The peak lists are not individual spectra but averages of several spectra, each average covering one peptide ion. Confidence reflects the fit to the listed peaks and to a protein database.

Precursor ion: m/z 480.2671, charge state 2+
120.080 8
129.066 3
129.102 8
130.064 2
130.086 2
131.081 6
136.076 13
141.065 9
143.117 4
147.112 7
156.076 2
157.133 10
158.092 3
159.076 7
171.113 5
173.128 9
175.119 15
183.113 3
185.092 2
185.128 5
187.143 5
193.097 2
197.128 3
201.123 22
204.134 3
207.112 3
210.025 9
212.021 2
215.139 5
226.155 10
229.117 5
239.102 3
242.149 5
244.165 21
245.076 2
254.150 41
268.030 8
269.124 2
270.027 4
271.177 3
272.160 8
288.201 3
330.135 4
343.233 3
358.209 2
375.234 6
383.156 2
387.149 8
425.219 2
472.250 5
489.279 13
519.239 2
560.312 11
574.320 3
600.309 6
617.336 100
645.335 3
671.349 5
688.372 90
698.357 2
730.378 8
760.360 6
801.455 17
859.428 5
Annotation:
* 175.119 = y1+
* 288.201 = y2+
* 375.234 = y3+
* 489.279 = y4+
* 560.312 = y5+
* 617.336 = y6+
* 688.372 = y7+
* 801.455 = y8+
* 159.076 = b2+
* 272.160 = b3+
* 158.092 = y1-NH3+
* 271.177 = y2-NH3+
* 358.209 = y3-NH3+
* 472.250 = y4-NH3+
* 600.309 = y6-NH3+
* 671.349 = y7-NH3+
* 141.065 = b2-H2O+
* 254.150 = b3-H2O+
* 131.081 = a2+
* 244.165 = a3+
* 129.066 = int. AG
* 157.133 = int. LA-CO
* 173.128 = int. SL-CO
* 183.113 = int. SL-H2O
* 185.128 = int. LA
* 187.143 = int. TL-CO
* 197.128 = int. TL-H2O
* 201.123 = int. SL
* 215.139 = int. TL
* 242.149 = int. LAG
* 330.135 = int. GANS
Potential peptides:
1) GTLAGANSLR (prob. 99%)
Modifications: none | Calculated monoisotopic mass: 958.5196 Da | Matched intensity: 75% | Cleavages seen: 8 of 9 | Protein match: Plakophilin-1 (PKP1, Q13835) | Protein positions: 732-741 | Protein's organism: Homo sapiens

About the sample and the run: Sample from Homo sapiens. The peptide ions were fragmented by HCD.